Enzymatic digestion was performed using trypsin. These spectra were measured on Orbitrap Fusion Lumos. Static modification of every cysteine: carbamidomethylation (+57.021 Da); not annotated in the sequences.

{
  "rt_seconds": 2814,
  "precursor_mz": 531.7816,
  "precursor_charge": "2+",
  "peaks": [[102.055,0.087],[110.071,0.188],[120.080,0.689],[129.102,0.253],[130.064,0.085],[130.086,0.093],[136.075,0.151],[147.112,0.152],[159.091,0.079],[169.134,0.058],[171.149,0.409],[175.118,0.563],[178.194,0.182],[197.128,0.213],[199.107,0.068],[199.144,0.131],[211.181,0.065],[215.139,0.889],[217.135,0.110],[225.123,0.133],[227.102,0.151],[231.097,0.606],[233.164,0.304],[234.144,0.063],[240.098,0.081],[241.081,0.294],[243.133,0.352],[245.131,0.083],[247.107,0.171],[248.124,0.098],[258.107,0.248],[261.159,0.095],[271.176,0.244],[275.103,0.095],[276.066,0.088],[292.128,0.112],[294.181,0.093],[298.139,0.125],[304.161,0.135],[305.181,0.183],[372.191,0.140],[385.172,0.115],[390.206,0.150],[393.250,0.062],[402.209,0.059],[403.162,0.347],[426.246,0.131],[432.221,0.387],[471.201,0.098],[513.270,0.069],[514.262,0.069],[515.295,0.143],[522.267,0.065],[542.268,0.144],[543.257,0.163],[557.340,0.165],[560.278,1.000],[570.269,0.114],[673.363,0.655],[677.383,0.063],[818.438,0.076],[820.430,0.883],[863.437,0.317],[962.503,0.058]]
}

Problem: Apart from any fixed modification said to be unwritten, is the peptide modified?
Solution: Negative.

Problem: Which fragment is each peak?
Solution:
- a(1)+, 102.055
- imm. F, 120.080
- y(1)+, 175.118
- a(2)+, 215.139
- b(2)-H2O+, 225.123
- int. LF-CO, 233.164
- int. QE-H2O, 240.098
- b(2)+, 243.133
- int. QE, 258.107
- int. LF, 261.159
- y(2)+, 304.161
- b(3)-H2O+, 372.191
- b(3)+, 390.206
- y(6)-NH3++, 402.209
- y(3)+, 432.221
- y(4)-H2O+, 542.268
- y(4)-NH3+, 543.257
- y(4)+, 560.278
- y(5)+, 673.363
- y(6)+, 820.430

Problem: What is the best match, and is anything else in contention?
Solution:
1) ELFIQQER 99%
Further peaks fit a co-eluting peptide: VVADHFVFK (2+, m/z 531.29): y(1)+ 147.112, b(2)+ 199.144, y(2)+ 294.181, y(3)+ 393.250, b(5)+ 522.267, y(7)+ 863.437, y(8)+ 962.503